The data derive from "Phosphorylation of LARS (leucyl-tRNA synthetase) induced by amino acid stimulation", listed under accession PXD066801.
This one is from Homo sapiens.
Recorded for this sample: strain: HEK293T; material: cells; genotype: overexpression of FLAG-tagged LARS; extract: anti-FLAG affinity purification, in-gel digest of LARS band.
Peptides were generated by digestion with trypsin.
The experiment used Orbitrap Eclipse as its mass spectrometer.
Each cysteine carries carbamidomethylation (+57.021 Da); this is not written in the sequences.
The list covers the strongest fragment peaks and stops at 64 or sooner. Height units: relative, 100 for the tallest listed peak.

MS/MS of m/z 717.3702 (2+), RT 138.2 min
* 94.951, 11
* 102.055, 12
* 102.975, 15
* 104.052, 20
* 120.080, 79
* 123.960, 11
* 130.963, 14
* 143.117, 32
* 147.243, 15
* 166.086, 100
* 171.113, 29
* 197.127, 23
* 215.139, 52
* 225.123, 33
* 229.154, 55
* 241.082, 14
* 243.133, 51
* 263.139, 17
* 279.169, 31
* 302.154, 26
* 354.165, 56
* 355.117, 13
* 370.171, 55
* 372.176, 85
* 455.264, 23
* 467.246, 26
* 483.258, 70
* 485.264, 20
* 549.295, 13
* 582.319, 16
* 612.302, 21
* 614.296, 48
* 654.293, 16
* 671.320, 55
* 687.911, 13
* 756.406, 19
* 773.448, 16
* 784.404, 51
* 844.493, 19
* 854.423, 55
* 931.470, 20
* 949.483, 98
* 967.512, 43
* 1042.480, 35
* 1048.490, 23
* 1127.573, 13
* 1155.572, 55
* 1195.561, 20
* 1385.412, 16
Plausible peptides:
* EIELPSGQLMGLF, probability 99%
Modified residues: none | Precursor mass error: -0.9 ppm | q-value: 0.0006 | From protein: RNA cytidine acetyltransferase (NAT10, Q9H0A0) | Position in protein: 883-895 | Measured neutral mass: 1432.726 Da | Cleavage: one end was not made by the enzyme | Residues the ladder does not order: E1-I2, S6-Q8, M10-G11
Fragment annotation:
* 94.951, 11 = ?
* 102.055, 12 = a1
* 102.975, 15 = ?
* 104.052, 20 = imm(M)
* 120.080, 79 = imm(F)
* 123.960, 11 = ?
* 130.963, 14 = ?
* 143.117, 32 = int. GL-CO
* 147.243, 15 = ?
* 166.086, 100 = y1
* 171.113, 29 = int. GL
* 197.127, 23 = ?
* 215.139, 52 = a2
* 225.123, 33 = b2-H2O
* 229.154, 55 = ?
* 241.082, 14 = ?
* 243.133, 51 = b2
* 263.139, 17 = ?
* 279.169, 31 = y2
* 302.154, 26 = int. LMG
* 354.165, 56 = b3-H2O
* 355.117, 13 = ?
* 370.171, 55 = int. PSGQ
* 372.176, 85 = b3
* 455.264, 23 = ?
* 467.246, 26 = b4-H2O
* 483.258, 70 = int. PSGQL
* 485.264, 20 = b4
* 549.295, 13 = ?
* 582.319, 16 = b5
* 612.302, 21 = ?
* 614.296, 48 = int. PSGQLM
* 654.293, 16 = ?
* 671.320, 55 = ?
* 687.911, 13 = ?
* 756.406, 19 = ?
* 773.448, 16 = ?
* 784.404, 51 = ?
* 844.493, 19 = ?
* 854.423, 55 = b8
* 931.470, 20 = y9-H2O
* 949.483, 98 = y9
* 967.512, 43 = b9
* 1042.480, 35 = ?
* 1048.490, 23 = ?
* 1127.573, 13 = a11
* 1155.572, 55 = b11
* 1195.561, 20 = ?
* 1385.412, 16 = ?